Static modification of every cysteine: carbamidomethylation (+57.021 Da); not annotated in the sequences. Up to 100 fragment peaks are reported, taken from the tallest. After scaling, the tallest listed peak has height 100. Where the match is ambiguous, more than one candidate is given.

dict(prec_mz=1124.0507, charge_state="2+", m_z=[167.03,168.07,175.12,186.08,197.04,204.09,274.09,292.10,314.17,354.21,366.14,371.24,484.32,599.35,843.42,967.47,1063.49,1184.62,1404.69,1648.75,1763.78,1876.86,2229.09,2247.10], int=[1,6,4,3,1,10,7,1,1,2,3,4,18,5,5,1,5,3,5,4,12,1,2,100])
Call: ALEILQEEDLIDEDDIPVR, carrying a sodium ion in place of a proton (+21.982 Da) at an undetermined site
Confidence: weak
Next best: none found
Neutral mass: 2246.087 Da
Matched peaks:
m/z 175.12: y1
m/z 371.24: y3
m/z 484.32: y4
m/z 599.35: y5
m/z 843.42: y7
m/z 1184.62: y10
m/z 967.47: y16 2+
m/z 314.17: b3
m/z 1063.49: b9
m/z 1404.69: b12
m/z 1648.75: b14
m/z 1763.78: b15
m/z 1876.86: b16
m/z 354.21: y3-NH3
m/z 2247.10: prec

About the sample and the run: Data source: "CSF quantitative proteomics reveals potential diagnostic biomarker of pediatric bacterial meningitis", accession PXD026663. The sample analysed here came from Homo sapiens. Digestion enzyme: trypsin. The instrument in this experiment was Q Exactive. Charge deconvolution was applied to those fragments whose charge was readable.